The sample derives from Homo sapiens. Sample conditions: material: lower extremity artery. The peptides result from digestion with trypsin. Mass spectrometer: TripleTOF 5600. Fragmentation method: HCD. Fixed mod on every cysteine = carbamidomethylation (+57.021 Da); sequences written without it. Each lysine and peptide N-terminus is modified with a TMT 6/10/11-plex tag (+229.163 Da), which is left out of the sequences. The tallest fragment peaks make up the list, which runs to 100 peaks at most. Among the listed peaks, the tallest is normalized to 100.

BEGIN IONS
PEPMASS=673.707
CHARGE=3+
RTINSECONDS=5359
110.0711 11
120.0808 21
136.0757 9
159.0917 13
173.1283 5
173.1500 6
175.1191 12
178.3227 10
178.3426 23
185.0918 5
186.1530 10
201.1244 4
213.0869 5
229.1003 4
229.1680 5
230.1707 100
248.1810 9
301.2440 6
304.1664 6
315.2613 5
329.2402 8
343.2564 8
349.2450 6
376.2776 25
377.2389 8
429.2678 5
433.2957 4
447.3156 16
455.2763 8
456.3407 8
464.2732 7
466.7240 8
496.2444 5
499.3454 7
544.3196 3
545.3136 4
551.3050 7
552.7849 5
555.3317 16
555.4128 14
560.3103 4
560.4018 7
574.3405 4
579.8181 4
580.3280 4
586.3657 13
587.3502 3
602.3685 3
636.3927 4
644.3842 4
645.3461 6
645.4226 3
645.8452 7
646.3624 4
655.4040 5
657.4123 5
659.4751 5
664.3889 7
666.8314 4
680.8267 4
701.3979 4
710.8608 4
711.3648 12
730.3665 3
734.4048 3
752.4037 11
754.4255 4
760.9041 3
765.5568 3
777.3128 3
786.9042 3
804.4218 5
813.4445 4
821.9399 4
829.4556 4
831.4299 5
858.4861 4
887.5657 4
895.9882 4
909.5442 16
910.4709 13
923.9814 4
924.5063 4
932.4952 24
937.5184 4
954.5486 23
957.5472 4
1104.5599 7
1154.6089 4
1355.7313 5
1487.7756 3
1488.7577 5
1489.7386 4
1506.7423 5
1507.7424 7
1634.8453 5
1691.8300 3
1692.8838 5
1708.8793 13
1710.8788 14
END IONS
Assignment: unassigned